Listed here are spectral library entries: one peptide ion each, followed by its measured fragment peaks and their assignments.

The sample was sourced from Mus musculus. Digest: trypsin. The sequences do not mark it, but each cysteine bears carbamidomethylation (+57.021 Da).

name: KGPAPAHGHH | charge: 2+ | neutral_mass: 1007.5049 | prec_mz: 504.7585
|| m/e || RA || label ||
|| 101.108 || 3 || a1+ ||
|| 110.063 || 3 ||  ||
|| 110.072 || 56 || H immonium ||
|| 127.087 || 3 || int GP-CO ||
|| 129.102 || 38 ||  ||
|| 141.102 || 9 ||  ||
|| 155.081 || 8 || int GP ||
|| 156.077 || 100 || y1+ ||
|| 167.055 || 3 ||  ||
|| 168.113 || 4 || b2-H2O+ ||
|| 169.097 || 14 || b2-NH3+ ||
|| 186.123 || 5 || b2+ ||
|| 195.088 || 3 || int HG ||
|| 226.119 || 5 || int GPA ||
|| 275.126 || 10 || y2-H2O+ ||
|| 293.136 || 5 || y2+ ||
|| 299.064 || 3 ||  ||
|| 301.060 || 6 ||  ||
|| 309.193 || 14 ||  ||
|| 314.136 || 3 ||  ||
|| 315.119 || 7 ||  ||
|| 319.152 || 4 ||  ||
|| 328.156 || 21 || y6++ ||
|| 337.183 || 3 || b4-NH3+ ||
|| 350.159 || 10 || y3+ ||
|| 354.212 || 6 || b4+ ||
|| 363.677 || 5 || y7++ ||
|| 403.193 || 3 ||  ||
|| 412.201 || 13 || y8++ ||
|| 413.227 || 7 ||  ||
|| 417.032 || 4 ||  ||
|| 418.997 || 5 ||  ||
|| 436.231 || 10 ||  ||
|| 440.711 || 11 || y9++ ||
|| 472.241 || 7 ||  ||
|| 481.758 || 6 ||  ||
|| 487.216 || 10 || y4+ ||
|| 495.753 || 16 || precursor-H2O++ ||
|| 496.247 || 5 || precursor-NH3++ ||
|| 500.236 || 15 || int PAHGH ||
|| 518.247 || 6 ||  ||
|| 531.266 || 9 || int PAPAHG ||
|| 548.289 || 3 ||  ||
|| 558.253 || 4 || y5+ ||
|| 588.289 || 4 ||  ||
|| 637.292 || 10 ||  ||
|| 655.305 || 50 || y6+ ||
|| 659.366 || 8 || b7+ ||
|| 668.326 || 6 ||  ||
|| 676.396 || 3 ||  ||
|| 686.338 || 4 ||  ||
|| 697.351 || 3 ||  ||
|| 698.373 || 4 || b8-H2O+ ||
|| 716.387 || 11 || b8+ ||
|| 725.349 || 14 ||  ||
|| 726.342 || 8 || y7+ ||
|| 743.355 || 6 ||  ||
|| 823.391 || 13 || y8+ ||
|| 825.450 || 11 || a9+ ||
|| 835.432 || 4 || b9-H2O+ ||
|| 853.443 || 34 || b9+ ||
|| 862.405 || 8 ||  ||
|| 871.452 || 12 ||  ||
|| 880.416 || 29 || y9+ ||
END
Probability: 99%